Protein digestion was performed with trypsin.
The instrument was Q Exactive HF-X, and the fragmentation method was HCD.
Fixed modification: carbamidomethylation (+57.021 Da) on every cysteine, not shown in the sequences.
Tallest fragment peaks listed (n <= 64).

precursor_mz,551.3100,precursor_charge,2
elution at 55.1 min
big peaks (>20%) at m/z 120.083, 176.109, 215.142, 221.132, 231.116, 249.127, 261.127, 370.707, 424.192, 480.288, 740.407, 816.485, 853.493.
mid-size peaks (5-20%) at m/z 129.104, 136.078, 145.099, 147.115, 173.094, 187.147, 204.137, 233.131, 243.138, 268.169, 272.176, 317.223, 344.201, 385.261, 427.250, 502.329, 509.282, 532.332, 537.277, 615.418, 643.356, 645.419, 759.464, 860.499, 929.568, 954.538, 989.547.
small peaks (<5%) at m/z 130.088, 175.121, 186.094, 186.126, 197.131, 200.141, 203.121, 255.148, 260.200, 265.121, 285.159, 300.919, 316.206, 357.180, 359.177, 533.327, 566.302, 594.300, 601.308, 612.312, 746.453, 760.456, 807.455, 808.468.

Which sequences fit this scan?
FTLPYYLGK
ID confidence: confident, 99%

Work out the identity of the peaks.
147.12,y1
204.14,y2
317.22,y3
480.29,y4
643.36,y5
740.41,y6
370.71,y6(2+)
853.49,y7
427.25,y7(2+)
954.54,y8
249.13,b2
129.10,y1-H2O
130.09,y1-NH3
186.13,y2-H2O
231.12,b2-H2O
344.20,b3-H2O
221.13,a2
187.15,int TL-CO
197.13,int TL-H2O
215.14,int TL
233.13,int PY-CO
261.13,int PY
424.19,int PYY
537.28,int LPYY
594.30,int PYYLG
120.08,Imm-F
136.08,Imm-Y
Another precursor seems to contribute: IENMLLELK (2+), giving b2 243.14, y2 260.20, b3 357.18, y4 502.33, b5 601.31, y5 615.42, y6 746.45, y7 860.50, y8 989.55